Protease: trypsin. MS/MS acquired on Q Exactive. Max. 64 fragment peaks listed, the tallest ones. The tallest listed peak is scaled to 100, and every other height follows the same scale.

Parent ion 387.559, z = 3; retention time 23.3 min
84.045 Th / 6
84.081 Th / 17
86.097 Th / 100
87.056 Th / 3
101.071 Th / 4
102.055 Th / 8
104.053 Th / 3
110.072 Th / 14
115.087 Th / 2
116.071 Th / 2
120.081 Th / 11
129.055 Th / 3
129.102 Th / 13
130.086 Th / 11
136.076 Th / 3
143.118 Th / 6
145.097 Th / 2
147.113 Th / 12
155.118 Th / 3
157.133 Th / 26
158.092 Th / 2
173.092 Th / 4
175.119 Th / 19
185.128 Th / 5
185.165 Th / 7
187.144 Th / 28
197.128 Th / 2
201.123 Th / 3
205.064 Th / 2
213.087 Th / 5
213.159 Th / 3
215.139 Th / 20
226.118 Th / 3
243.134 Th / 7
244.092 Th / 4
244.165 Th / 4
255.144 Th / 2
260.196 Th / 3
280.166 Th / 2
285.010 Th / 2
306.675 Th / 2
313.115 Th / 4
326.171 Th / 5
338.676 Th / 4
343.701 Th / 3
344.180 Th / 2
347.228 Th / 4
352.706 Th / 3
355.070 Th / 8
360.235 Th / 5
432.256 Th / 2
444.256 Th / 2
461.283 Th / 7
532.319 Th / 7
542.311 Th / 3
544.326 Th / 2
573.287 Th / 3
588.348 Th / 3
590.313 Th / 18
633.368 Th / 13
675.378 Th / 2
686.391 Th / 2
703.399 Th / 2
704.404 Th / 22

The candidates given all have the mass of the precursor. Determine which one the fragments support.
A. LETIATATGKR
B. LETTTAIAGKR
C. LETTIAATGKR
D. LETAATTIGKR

LETIATATGKR (A).

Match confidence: secure
Identified fragments: 84.045 [E-18 immonium] | 84.081 [K-17 immonium] | 86.097 [L/I immonium] | 102.055 [E immonium] | 145.097 [int AT-28] | 157.133 [int IA-28] | 158.092 [y1-17] | 173.092 [int AT] | 175.119 [y1] | 185.128 [int IA] | 215.139 [a2] | 243.134 [b2] | 326.171 [b3-18] | 343.701 [y7-18(2+)] | 344.180 [b3] | 352.706 [y7(2+)] | 360.235 [y3] | 444.256 [y4-17] | 461.283 [y4] | 532.319 [y5] | 633.368 [y6] | 686.391 [y7-18] | 704.404 [y7]